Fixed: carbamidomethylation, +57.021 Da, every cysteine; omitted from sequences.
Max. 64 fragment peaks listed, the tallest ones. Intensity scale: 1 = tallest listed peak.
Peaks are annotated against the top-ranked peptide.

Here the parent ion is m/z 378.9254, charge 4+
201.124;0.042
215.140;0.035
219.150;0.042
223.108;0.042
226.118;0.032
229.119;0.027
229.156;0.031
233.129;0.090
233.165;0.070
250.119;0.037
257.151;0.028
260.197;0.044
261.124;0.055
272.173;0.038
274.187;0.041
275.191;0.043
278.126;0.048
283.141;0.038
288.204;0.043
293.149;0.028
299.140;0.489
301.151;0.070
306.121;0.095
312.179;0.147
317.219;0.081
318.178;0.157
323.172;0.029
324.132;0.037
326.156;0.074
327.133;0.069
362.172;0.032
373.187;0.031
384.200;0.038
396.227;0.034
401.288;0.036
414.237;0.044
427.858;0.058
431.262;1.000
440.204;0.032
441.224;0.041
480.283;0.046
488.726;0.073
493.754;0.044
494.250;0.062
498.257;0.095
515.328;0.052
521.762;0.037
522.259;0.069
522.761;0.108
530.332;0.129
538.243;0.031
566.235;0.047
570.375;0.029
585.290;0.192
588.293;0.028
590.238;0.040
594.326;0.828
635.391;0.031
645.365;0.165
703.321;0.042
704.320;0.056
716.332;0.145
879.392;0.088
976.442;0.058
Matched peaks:
mz,ion
293.149,y4++
312.179,y2
326.156,y7+++
440.204,y6++
488.726,y7++
498.257,y3
585.290,y4
716.332,y5
879.392,y6
976.442,y7
Match: NVEGHPYMSWHR (confidence 99%)
Mods: none; Theoretical neutral mass: 1511.6728 Da; Matched intensity: 16%; Cleavages seen: 6 of 11; Protein match: Spermine oxidase-like isoform X1 (LOC113512265, A0ABM3MA58); Location: 211-222; Order taken from the database: N1-H5, H11-R12

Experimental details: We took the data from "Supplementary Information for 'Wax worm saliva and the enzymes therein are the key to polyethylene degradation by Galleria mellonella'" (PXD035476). Sample origin: Galleria mellonella. Conditions of this sample: material: saliva; time: larva; medium: beeswax. The digestion used trypsin. Acquisition instrument: Q Exactive HF.